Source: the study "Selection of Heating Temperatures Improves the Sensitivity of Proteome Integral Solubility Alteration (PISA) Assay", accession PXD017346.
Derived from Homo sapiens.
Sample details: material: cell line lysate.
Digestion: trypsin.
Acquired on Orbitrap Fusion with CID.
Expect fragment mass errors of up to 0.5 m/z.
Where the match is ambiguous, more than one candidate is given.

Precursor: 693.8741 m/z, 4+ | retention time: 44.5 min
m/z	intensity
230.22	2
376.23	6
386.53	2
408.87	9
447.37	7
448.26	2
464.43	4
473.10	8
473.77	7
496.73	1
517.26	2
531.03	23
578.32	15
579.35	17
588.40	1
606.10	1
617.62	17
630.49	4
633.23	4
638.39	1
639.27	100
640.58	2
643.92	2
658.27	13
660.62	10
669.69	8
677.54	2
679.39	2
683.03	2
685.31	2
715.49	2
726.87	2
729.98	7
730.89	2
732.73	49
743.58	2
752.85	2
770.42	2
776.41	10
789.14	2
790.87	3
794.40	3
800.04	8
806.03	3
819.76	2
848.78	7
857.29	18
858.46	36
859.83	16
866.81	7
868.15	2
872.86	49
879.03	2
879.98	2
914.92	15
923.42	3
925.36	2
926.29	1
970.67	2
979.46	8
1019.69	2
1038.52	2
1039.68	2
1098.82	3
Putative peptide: [TMT6plex]-SSILLDVK[TMT6plex]PWDDETDMAK[TMT6plex] with a sodium ion in place of a proton (+21.982 Da) (unlocalised) (probable, 90%)
Source protein: Elongation factor 1-beta (EEF1B2, P24534) | Species: Homo sapiens | Precursor neutral mass: 2771.467 Da
Peak labels: y_12³⁺ (639.27), b_6 (858.46), y_7²⁺ (531.03), b_11²⁺ (857.29), y_3 (578.32), b_12²⁺ (914.92), b_8²⁺ (658.27), y_5²⁺ (408.87), y_10²⁺ (729.98), y_2 (447.37), b_4 (630.49), b_5 (743.58), b_3 (517.26), y_2 13C (448.26)